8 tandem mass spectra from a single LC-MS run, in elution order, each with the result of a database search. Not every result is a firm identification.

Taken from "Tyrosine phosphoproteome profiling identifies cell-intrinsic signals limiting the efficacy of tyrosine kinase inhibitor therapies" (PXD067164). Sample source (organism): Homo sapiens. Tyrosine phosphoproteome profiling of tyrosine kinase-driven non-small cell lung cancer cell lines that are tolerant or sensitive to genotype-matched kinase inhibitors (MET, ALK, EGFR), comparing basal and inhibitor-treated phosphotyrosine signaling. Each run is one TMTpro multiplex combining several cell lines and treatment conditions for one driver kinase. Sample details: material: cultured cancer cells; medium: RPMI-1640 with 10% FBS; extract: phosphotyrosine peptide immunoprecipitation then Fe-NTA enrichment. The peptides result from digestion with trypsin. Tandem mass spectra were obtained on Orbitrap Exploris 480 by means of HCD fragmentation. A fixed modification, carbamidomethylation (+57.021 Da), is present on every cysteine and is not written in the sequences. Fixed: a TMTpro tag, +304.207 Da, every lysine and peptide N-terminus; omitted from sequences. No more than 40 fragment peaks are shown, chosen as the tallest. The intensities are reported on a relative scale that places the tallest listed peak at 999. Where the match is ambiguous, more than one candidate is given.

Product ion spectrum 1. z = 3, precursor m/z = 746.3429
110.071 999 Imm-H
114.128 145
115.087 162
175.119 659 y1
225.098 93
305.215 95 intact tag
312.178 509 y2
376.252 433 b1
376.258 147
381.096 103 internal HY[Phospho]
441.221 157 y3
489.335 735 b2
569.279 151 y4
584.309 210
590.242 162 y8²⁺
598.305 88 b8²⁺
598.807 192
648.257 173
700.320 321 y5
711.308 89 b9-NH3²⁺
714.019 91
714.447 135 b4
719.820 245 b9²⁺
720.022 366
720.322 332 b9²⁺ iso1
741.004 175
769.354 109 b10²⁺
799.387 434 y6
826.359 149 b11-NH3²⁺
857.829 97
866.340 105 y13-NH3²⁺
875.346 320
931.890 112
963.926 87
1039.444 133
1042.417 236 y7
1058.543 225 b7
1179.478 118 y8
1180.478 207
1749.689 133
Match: ALPQNDDHY[Phospho]VMQEHR - 0.99
Measured neutral mass: 2236.007 Da
Order not fixed by the main ion series: P3-Q4, N5-D7

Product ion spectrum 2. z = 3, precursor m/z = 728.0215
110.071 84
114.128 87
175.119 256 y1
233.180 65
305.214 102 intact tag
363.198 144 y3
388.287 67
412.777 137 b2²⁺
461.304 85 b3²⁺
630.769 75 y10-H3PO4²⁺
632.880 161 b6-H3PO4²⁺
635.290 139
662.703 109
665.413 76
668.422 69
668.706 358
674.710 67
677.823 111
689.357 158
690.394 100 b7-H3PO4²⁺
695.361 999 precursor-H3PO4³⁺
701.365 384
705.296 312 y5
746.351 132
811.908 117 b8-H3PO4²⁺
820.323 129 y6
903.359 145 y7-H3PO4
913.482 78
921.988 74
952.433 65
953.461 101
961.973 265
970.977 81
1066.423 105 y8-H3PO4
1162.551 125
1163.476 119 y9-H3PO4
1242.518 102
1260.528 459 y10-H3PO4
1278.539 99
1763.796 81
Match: SKPPYT[Phospho]DY[Phospho]VSTR - 0.99
Measured neutral mass: 2181.043 Da
Order not fixed by the main ion series: S1-K2, P4-T6, Y8-V9, S10-T11

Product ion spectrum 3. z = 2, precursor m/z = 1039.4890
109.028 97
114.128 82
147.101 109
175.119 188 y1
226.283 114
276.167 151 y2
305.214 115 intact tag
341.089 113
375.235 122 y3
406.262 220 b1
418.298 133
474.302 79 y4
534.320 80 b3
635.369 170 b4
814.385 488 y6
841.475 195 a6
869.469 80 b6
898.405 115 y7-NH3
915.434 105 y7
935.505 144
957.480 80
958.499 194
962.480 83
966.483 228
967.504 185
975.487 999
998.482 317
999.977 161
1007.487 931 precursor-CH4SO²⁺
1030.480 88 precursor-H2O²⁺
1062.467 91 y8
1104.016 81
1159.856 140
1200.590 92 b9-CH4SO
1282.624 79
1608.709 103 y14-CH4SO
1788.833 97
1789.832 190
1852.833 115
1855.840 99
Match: TAGTSFM[Oxidation]M[Oxidation]TPY[Phospho]VVTR - 0.99
Measured neutral mass: 2076.963 Da
Order not fixed by the main ion series: A2-G3, S5-F6, P10-Y11

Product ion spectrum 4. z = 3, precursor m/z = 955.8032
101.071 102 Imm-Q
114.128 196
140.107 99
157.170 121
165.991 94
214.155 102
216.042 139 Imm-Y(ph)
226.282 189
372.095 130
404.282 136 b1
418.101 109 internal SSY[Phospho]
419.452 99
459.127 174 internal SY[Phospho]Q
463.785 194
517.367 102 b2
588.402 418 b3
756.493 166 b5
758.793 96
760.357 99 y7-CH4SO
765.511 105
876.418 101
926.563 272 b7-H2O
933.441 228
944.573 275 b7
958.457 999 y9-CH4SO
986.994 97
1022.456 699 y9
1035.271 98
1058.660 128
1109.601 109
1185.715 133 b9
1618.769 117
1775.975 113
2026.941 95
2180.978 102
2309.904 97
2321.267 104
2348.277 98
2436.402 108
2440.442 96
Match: VLAPASTLQSSY[Phospho]QIPTENSM[Oxidation]TAR - 0.85; other - 0.15
Measured neutral mass: 2864.388 Da
Order not fixed by the main ion series: P4-A5, S6-T7, L8-Q9, S10-I14, P15-R23

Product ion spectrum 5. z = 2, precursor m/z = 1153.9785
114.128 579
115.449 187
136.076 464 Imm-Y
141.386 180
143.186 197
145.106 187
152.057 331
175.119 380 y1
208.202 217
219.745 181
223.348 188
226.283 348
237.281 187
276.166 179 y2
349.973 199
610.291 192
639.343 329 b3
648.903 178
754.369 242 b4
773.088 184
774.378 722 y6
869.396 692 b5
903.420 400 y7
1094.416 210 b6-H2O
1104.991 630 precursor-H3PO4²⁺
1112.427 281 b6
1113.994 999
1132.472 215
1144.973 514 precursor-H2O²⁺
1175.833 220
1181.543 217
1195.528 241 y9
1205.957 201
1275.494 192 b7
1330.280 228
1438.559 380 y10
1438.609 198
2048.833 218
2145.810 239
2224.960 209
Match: GYNDDY[Phospho]YEESYFTTR - 0.99
Measured neutral mass: 2305.942 Da
Order not fixed by the main ion series: G1-N3, S10-T13

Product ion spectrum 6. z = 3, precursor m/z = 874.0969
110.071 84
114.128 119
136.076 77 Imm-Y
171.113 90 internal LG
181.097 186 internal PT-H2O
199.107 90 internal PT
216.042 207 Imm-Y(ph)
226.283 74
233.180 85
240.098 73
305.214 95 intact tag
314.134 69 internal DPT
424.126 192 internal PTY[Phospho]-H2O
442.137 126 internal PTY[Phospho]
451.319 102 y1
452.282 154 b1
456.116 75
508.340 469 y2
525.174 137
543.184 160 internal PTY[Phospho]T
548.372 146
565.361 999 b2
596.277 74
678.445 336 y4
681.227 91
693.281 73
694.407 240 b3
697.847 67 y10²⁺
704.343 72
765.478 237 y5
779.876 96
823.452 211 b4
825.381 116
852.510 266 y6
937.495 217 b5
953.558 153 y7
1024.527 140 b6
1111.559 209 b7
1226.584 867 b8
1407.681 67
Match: FLEENSSDPTY[Phospho]TSSLGGK - 0.80; FLEENSSDPT[Phospho]YTSSLGGK - 0.20
Measured neutral mass: 2619.269 Da

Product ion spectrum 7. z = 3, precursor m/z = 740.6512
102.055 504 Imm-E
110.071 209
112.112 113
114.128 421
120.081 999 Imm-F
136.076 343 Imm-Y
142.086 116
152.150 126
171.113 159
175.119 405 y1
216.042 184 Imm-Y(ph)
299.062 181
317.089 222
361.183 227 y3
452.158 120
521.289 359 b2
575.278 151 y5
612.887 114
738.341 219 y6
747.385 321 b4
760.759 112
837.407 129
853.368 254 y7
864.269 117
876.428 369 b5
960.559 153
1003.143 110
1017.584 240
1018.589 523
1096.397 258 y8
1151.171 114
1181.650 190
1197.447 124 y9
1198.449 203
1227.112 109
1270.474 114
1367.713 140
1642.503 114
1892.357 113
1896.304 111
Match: TDPEEFTY[Phospho]DYVDADR - 0.99
Measured neutral mass: 2218.932 Da
Order not fixed by the main ion series: T1-D2, P3-E4, V11-D12, A13-D14

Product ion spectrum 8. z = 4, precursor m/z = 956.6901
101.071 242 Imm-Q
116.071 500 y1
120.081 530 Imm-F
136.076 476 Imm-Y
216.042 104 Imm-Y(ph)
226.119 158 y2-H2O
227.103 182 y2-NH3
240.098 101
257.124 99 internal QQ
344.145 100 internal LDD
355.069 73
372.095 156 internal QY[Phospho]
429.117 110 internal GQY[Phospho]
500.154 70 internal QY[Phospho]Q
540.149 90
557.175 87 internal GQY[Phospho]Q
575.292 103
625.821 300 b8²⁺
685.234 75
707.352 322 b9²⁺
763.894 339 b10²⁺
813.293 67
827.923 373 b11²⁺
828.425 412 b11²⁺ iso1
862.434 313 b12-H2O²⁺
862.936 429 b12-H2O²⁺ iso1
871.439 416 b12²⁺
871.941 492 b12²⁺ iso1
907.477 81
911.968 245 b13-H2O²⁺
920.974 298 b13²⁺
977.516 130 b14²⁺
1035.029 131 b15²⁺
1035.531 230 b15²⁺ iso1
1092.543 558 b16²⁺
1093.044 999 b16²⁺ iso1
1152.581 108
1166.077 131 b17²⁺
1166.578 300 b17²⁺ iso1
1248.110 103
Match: AEERPTFDYLQSVLDDFYTATEGQY[Phospho]QQQP - 0.55; AEERPTFDYLQSVLDDFY[Phospho]TATEGQYQQQP - 0.35
Measured neutral mass: 3822.731 Da